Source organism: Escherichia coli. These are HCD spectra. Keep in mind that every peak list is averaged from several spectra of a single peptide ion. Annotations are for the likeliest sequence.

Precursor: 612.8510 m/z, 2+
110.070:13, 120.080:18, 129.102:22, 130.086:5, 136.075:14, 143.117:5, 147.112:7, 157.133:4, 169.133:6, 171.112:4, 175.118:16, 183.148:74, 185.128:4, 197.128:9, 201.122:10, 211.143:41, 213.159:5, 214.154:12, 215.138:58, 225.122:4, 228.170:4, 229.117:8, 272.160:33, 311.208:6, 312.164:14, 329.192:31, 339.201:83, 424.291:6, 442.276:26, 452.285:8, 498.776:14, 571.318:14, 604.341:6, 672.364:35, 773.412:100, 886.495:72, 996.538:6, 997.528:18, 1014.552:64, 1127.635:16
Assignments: 175.118 = y1, 329.192 = y3, 442.276 = y4, 571.318 = y5, 672.364 = y6, 773.412 = y7, 886.495 = y8, 1014.552 = y9, 1127.635 = y10, 211.143 = b2, 339.201 = b3, 452.285 = b4, 312.164 = y3-NH3, 996.538 = y9-H2O, 997.528 = y9-NH3, 498.776 = y9-H2O^2+, 183.148 = a2, 311.208 = a3, 424.291 = a4, 197.128 = internal-IT-H2O, 215.138 = internal-IT
Candidate: PLQITTELPGR, confident, 99%
Modifications: none; Molecular formula: C54H93N15O17; Share of listed intensity explained: 79%; Residues whose order the peaks leave open: P9-G10